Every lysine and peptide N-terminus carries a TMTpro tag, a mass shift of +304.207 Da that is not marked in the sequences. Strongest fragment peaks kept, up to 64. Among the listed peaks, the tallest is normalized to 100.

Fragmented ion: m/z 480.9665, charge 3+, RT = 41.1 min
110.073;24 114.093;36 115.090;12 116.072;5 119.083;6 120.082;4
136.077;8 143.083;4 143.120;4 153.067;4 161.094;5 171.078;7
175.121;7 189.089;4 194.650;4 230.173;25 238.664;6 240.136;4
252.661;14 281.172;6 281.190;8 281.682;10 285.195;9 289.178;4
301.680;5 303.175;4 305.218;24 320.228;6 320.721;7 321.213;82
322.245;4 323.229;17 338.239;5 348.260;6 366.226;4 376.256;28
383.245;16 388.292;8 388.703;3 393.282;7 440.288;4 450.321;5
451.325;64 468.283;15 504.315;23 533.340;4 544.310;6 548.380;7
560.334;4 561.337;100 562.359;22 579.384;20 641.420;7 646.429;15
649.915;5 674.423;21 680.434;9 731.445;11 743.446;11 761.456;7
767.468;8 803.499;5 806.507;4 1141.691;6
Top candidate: AQGLSTQK
Posterior probability: 99%
Modified residues: only the fixed ones | Theoretical neutral mass: 1439.8593 Da | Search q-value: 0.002 | Protein match: EG331392 protein (Gm5124, B2RQA0) | Protein positions: 98-105 | Taxon: Mus musculus
Marked peaks: int(ST-CO) 161.094, int(ST-H2O) 171.078, int(ST) 189.089, y2-NH3++ 281.682, whole tag 305.218, a1 348.260, b1 376.256, y1 451.325, b2 504.315, a3 533.340, b3-NH3 544.310, b3 561.337, y2-NH3 562.359, y2 579.384, a4 646.429, b4 674.423, y3 680.434, b5-H2O 743.446, b5 761.456, y4 767.468

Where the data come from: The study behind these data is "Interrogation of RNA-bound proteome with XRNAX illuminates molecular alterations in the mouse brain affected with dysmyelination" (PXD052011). Derived from Mus musculus. Sample details: material: whole brain. Cleavage enzyme: trypsin. Instrument = Q Exactive HF-X; fragmentation = HCD.